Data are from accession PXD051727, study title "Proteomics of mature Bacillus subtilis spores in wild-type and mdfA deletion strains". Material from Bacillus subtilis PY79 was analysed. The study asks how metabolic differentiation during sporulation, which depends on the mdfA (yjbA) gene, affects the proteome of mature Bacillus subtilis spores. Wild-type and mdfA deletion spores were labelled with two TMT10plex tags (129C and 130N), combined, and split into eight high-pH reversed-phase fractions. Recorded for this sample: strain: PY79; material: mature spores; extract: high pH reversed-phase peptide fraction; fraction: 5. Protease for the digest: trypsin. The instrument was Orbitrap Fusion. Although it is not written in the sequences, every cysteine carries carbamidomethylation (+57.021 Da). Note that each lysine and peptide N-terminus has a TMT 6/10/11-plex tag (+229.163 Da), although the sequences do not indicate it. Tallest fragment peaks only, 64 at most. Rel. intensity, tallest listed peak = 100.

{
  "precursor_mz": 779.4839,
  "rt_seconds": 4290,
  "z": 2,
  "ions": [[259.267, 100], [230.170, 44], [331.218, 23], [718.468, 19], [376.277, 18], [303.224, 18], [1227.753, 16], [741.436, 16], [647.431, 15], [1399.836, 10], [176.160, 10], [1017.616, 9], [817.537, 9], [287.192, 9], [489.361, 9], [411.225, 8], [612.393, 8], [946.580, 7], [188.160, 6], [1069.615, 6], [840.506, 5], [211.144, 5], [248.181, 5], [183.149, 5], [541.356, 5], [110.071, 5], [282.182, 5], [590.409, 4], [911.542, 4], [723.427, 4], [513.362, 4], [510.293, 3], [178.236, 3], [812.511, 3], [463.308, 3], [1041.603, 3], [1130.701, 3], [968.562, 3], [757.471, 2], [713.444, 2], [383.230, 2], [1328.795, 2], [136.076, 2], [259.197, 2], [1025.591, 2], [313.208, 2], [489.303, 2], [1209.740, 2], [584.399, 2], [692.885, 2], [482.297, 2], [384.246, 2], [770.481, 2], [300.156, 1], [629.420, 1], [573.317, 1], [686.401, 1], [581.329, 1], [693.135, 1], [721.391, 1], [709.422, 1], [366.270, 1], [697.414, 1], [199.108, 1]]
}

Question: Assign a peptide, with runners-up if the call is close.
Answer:
1. TPLAEVAGTLK [99%]

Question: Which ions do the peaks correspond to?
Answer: 183.149 = int. PL-CO | 211.144 = int. PL | 230.170 = intact tag | 282.182 = int. PLA | 300.156 = int. AEV | 303.224 = a(1) | 331.218 = b(1) | 376.277 = y(1) | 411.225 = int. PLAE | 489.361 = y(2) | 510.293 = int. PLAEV | 513.362 = a(3) | 541.356 = b(3) | 581.329 = int. PLAEVA | 584.399 = a(4) | 590.409 = y(3) | 612.393 = b(4) | 629.420 = y(4)-H2O | 647.431 = y(4) | 713.444 = a(5) | 718.468 = y(5) | 723.427 = b(5)-H2O | 741.436 = b(5) | 770.481 = prec-H2O++ | 812.511 = a(6) | 817.537 = y(6) | 840.506 = b(6) | 911.542 = b(7) | 946.580 = y(7) | 968.562 = b(8) | 1017.616 = y(8) | 1069.615 = b(9) | 1130.701 = y(9) | 1209.740 = y(10)-H2O | 1227.753 = y(10)

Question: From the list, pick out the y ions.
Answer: y1, y2, y3, y4, y5, y6, y7, y8, y9 and y10.

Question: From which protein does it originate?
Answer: Uncharacterized oxidoreductase YccK (yccK, P46905), residues 133 to 143.